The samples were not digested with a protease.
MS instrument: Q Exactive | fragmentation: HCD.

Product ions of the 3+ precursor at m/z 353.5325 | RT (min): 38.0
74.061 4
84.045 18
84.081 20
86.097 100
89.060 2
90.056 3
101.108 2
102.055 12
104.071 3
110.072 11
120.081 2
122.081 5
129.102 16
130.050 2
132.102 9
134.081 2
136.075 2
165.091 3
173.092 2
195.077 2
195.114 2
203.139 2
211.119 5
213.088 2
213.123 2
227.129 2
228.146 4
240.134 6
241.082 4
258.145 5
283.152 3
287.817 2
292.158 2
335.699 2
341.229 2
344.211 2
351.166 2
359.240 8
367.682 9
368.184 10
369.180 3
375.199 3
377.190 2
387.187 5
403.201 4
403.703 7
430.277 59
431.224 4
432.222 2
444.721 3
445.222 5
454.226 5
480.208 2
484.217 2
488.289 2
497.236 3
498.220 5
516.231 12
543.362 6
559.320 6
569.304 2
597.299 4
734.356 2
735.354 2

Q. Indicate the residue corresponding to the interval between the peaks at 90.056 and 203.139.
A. Gap: 113.083 | Match: leucine or isoleucine (L/I) | Residue mass: 113.084

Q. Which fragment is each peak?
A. {"y1": 90.056, "y2": 203.139, "y3": 359.240, "y4": 430.277, "y5": 543.362, "b2": 258.145, "b3": 387.187, "b4": 516.231, "y3-H2O": 341.229, "b2-H2O": 240.134, "b3-H2O": 369.180, "b4-H2O": 498.220, "a1": 101.108, "internal-AR": 228.146, "immonium E-H2O": 84.045, "immonium K-NH3": 84.081, "immonium L/I": 86.097, "immonium E": 102.055}

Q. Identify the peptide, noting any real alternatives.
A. KEEEIARIA [0.99]

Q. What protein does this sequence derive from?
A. Transcription elongation factor A protein 2 (TCEA2, Q15560), residues 4 to 12.

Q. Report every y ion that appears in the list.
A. y1, y2, y3, y4 and y5.